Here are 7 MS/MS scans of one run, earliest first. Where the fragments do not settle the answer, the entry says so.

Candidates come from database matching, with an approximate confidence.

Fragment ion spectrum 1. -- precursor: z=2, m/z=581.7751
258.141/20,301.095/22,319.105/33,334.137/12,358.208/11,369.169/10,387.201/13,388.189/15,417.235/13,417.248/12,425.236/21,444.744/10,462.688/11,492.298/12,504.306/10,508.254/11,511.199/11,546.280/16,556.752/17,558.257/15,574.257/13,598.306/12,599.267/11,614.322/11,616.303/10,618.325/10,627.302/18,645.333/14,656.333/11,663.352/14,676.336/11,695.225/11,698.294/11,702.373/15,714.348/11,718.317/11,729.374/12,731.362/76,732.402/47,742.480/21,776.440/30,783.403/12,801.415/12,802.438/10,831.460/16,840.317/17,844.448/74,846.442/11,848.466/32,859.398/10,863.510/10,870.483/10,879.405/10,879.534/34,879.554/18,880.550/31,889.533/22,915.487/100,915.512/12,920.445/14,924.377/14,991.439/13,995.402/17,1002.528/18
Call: C[Carbamidomethyl]SALNAEELR
Estimated confidence: 99%
Calculated monoisotopic mass: 1161.5448 Da; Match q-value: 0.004; Protein's organism: Homo sapiens; Residues the ladder does not order: N5-A6, E8-R10
Ions assigned:
417.25 y3
546.28 y4
731.36 y6
844.45 y7
915.49 y8
1002.53 y9
319.11 b3
714.35 y6-NH3
301.10 b3-H2O
599.27 b6-H2O

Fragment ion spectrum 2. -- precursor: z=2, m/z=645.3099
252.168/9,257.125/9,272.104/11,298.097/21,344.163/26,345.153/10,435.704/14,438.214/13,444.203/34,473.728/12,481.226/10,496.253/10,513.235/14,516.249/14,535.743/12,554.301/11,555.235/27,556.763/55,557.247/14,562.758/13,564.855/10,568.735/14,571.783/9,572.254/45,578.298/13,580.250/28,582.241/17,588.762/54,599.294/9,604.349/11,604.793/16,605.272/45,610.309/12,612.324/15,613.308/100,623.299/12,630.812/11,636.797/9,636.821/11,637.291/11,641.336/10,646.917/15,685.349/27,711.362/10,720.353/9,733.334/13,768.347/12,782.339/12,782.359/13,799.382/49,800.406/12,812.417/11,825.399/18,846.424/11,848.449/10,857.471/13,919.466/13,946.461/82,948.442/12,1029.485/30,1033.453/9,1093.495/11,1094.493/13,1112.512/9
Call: [Delta:H(2)C(2)]-LGM[Oxidation]FNIQHC[Carbamidomethyl]K
Estimated confidence: 75%
Ions assigned:
444.20 y3
572.25 y4
685.35 y5
799.38 y6
946.46 y7
473.73 y7^2
1093.50 y8
344.16 b3
605.27 b5
846.42 b7
555.24 y4-NH3
782.36 y6-NH3
1029.49 y8-CH4SO
613.31 prec-CH4SO^2
636.80 prec-NH3^2
1094.49 y8 isotope

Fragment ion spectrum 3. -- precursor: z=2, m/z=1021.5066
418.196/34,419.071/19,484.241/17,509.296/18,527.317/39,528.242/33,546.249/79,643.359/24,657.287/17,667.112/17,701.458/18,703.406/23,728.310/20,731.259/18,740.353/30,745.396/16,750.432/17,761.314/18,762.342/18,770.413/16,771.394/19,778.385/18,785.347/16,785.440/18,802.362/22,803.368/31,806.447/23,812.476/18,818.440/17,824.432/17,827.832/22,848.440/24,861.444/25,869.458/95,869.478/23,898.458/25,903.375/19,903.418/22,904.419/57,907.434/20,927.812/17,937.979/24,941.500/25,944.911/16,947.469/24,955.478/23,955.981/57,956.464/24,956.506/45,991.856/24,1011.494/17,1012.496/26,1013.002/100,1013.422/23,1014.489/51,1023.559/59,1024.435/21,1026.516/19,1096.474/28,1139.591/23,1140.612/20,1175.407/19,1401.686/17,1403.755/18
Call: GKVEIDQQQLTQQQLN[Deamidated]GN
Estimated confidence: 98%
Calculated monoisotopic mass: 2041.0076 Da; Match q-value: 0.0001; Protein's organism: Homo sapiens; Residues the ladder does not order: G1-I5, D6-Q7, N16-G17
Ions assigned:
418.20 y4
546.25 y5
802.36 y7
903.42 y8
527.32 b5
770.41 b7
898.46 b8
1026.52 b9
1139.59 b10
869.46 b15^2
955.48 b17^2
657.29 y6-NH3
785.35 y7-NH3
509.30 b5-H2O
1012.50 prec-H2O^2
1013.00 prec-NH3^2

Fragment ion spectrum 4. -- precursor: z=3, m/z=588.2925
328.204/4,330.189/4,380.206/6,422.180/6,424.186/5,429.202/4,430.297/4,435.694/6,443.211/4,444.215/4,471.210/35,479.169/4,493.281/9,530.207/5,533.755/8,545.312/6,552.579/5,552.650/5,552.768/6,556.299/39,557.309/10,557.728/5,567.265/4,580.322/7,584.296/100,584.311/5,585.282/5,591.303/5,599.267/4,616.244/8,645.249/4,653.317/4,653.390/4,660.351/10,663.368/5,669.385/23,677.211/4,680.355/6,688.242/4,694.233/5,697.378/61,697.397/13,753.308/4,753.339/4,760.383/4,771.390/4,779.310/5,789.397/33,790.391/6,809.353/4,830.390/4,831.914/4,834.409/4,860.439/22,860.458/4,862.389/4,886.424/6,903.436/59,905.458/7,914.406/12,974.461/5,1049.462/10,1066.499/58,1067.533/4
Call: RGPC[Carbamidomethyl]IIYNEDN[Deamidated]GIIK
Estimated confidence: 90%
Calculated monoisotopic mass: 1761.8720 Da; Protein's organism: Homo sapiens; Residues the ladder does not order: R1-C4, D10-N11, G12-K15
Ions assigned:
430.30 y4
660.35 y6
789.40 y7
903.44 y8
1066.50 y9
533.76 y9^2
471.21 b4
584.30 b5
697.38 b6
860.44 b7
771.39 y7-H2O
443.21 y8-H2O^2
1049.46 y9-NH3
567.27 b5-NH3
680.36 b6-NH3
556.30 a5
669.39 a6

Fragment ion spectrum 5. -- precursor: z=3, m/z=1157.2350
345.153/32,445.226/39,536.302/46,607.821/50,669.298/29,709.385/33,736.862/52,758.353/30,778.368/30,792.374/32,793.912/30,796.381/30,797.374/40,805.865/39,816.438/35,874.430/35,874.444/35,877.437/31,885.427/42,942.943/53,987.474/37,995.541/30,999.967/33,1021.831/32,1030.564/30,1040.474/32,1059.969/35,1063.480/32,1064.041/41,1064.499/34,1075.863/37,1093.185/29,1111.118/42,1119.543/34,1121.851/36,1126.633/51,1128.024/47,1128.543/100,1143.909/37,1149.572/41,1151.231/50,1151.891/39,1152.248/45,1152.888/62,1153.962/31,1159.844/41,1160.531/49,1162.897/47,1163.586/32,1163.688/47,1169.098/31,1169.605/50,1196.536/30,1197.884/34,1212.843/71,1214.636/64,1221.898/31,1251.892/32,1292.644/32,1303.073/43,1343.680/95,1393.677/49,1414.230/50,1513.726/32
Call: NMVVNQAQSC[Carbamidomethyl]PEHIIYIQEPSDVVNSLDLR as its M+1 isotope
Estimated confidence: 40%
Next best: NMVVN[Deamidated]QAQSC[Carbamidomethyl]PEHIIYIQEPSDVVNSLDLR [35%]; NMVVNQ[Deamidated]AQSC[Carbamidomethyl]PEHIIYIQEPSDVVNSLDLR [5%]
Protein's organism: Homo sapiens
Ions assigned, assuming the first:
1030.56 y9
1214.64 y11
607.82 y11^2
1343.68 y12
874.44 y15^2
1169.10 y20^2
1292.64 y22^2
345.15 b3
885.43 b8
942.94 b16^2
1128.02 b19^2
669.30 b6-NH3
1151.23 prec-NH3^3
1169.61 y20^2 isotope

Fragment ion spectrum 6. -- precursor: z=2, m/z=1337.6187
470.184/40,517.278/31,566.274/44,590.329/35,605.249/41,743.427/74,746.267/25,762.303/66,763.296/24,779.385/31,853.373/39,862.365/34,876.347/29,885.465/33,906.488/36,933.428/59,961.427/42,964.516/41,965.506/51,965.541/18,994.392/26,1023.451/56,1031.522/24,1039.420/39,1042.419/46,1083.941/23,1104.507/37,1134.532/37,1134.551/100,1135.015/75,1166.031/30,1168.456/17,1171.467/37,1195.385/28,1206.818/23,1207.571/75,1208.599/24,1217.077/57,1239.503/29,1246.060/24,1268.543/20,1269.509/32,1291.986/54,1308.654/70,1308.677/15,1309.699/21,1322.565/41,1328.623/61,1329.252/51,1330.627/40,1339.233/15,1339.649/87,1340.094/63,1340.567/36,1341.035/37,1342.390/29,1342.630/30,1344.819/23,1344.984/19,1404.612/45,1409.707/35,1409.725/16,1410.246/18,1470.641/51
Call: WGYPNEEYEVVTEDGYILEVNR
Estimated confidence: 70%
Ions assigned:
517.28 y4
743.43 y6
906.49 y7
1207.57 y10
1308.65 y11
1134.53 y19^2
876.35 b7
1039.42 b8
1168.46 b9
1328.62 prec-H2O^2

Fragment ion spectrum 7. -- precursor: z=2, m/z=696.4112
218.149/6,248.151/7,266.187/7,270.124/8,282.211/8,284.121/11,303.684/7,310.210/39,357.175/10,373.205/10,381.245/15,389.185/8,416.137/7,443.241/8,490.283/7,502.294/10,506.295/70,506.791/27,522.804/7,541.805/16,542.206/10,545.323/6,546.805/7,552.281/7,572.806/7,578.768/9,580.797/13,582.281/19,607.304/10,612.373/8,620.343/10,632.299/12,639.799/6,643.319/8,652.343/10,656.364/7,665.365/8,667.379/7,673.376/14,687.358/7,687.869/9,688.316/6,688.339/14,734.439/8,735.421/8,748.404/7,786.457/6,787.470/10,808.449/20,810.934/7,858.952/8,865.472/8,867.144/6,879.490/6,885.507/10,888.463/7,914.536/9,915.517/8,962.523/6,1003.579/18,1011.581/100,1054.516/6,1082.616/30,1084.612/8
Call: [Delta:H(2)C(2)]-LGIAPQIQDLLGK
Estimated confidence: 85%
Calculated monoisotopic mass: 1390.8184 Da; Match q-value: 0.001; Protein's organism: Homo sapiens; Residues the ladder does not order: L1-I3, L10-K13
Ions assigned:
545.32 y5
673.38 y6
786.46 y7
914.54 y8
1011.58 y9
506.30 y9^2
1082.62 y10
541.81 y10^2
310.21 b3
381.25 b4
962.52 b9
656.36 y6-NH3
282.21 a3
357.18 internal IQD
582.28 internal PQIQD

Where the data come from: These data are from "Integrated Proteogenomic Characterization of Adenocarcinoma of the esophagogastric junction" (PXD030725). Organism(s): Homo sapiens. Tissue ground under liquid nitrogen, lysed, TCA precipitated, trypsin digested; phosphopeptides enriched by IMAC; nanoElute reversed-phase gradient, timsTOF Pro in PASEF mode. The digesting enzyme was trypsin.